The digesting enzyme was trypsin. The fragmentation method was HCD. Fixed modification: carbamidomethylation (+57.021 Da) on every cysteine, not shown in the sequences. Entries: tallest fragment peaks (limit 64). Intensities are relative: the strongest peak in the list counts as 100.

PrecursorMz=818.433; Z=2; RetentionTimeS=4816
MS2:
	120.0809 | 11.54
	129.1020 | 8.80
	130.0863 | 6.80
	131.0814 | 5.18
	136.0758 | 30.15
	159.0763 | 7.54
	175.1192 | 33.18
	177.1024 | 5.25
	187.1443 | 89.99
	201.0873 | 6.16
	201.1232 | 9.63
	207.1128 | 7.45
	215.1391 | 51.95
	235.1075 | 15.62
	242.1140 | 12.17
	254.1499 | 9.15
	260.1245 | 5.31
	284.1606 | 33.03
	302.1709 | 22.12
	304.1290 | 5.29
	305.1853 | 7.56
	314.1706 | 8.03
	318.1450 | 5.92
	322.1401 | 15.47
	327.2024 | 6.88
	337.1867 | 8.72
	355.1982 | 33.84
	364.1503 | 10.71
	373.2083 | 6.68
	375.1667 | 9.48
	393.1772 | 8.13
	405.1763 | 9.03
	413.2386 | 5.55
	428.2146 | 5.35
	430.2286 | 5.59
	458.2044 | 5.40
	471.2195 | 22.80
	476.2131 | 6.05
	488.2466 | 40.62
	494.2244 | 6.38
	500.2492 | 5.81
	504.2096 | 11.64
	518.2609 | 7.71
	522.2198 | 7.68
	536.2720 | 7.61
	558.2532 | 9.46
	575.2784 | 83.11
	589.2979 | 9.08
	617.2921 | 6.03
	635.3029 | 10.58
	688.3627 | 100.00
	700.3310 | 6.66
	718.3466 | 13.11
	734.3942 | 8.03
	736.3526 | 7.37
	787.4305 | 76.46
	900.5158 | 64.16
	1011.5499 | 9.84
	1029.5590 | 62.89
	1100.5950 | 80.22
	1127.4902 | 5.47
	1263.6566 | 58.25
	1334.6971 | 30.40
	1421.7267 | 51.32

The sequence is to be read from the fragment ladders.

The precursor is at m/z 818.433, its charge is 2+, and its neutral mass is 1634.851 Da.

The y series is read from the C-terminus and starts from water plus a proton (19.018):
y1 175.1192: +156.1014 = R
y 488.2466: +313.1274 = a gap that this step does not resolve
y 575.2784: +87.0318 = S
y 688.3627: +113.0843 = L/I
y 787.4305: +99.0678 = V
y 900.5158: +113.0853 = L/I
y 1029.5590: +129.0432 = E
y 1100.5950: +71.0360 = A
y 1263.6566: +163.0616 = Y
y 1334.6971: +71.0405 = A
y 1421.7267: +87.0296 = S
Spacing between the final y ion and MH+: 214.13 = perhaps L/I + T (order unknown)

b ions: N-terminus first, starting mass one proton (1.007):
b2 215.1391: +214.1318 = perhaps L/I + T (order unknown)
b3 302.1709: +87.0318 = S
b4 373.2083: +71.0374 = A
b5 536.2720: +163.0637 = Y
b7 736.3526: +200.0806 = perhaps A + E (order unknown)

Putting the steps together: (214.1318 Da)SAYAELVLS(313.1274 Da)R. This is not a full sequence. Mass does not tell L from I, so L stands for either.

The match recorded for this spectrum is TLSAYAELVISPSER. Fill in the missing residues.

TL weighs 214.132, for the gap of 214.1318.
PSE weighs 313.127, for the gap of 313.1274.
Whole peptide: calculated 1634.852 Da, measured 1634.851.

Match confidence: almost certain
Assignments: 175.12 -> y1, 488.25 -> y4, 575.28 -> y5, 688.36 -> y6, 787.43 -> y7, 900.52 -> y8, 1029.56 -> y9, 1100.60 -> y10, 1263.66 -> y11, 1334.70 -> y12, 1421.73 -> y13, 215.14 -> b2, 302.17 -> b3, 373.21 -> b4, 536.27 -> b5, 736.35 -> b7, 471.22 -> y4-NH3, 558.25 -> y5-NH3, 1011.55 -> y9-H2O, 284.16 -> b3-H2O, 355.20 -> b4-H2O, 518.26 -> b5-H2O, 589.30 -> b6-H2O, 718.35 -> b7-H2O, 187.14 -> a2, 131.08 -> int. SA-CO, 159.08 -> int. SA, 201.09 -> int. AE, 201.12 -> int. LS, 207.11 -> int. AY-CO, 235.11 -> int. AY, 304.13 -> int. SAY-H2O, 314.17 -> int. AEL, 322.14 -> int. SAY, 364.15 -> int. YAE, 393.18 -> int. SAYA, 413.24 -> int. AELV, 136.08 -> imm(Y)